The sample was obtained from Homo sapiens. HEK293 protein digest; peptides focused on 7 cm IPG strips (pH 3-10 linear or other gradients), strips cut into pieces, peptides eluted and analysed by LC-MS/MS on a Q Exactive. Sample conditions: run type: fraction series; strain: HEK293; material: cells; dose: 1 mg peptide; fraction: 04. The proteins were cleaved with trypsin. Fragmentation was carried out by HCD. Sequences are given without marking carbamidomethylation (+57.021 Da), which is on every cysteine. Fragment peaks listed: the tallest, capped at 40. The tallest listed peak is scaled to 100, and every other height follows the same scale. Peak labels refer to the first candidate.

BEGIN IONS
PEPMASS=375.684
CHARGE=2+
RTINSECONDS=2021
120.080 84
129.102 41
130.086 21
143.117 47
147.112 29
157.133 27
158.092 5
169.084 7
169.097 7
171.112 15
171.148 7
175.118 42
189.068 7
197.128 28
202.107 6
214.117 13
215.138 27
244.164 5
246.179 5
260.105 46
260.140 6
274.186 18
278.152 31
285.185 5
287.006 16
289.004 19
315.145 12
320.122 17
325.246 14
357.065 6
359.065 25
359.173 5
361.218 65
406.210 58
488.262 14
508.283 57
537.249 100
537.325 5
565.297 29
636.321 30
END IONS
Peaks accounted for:
y1 147.11
y2 278.15
y4 406.21
y5 537.25
y6 636.32
b2 214.12
y1-18 129.10
y1-17 130.09
y2-18 260.14
int MGA 260.11
int VMGA 359.17
Best hit: (+43.01)-AVMGAMK
Estimated confidence: very strong
Modifications: carbamylation on the N-terminus | Molecular formula: C30H55N9O9S2 | Matched intensity: 38% | Bonds covered: 5 of 6 | Protein match: Xaa-Pro dipeptidase (PEPD, P12955) | Neutral mass: 749.353 Da | Residues whose order the peaks leave open: G4-A5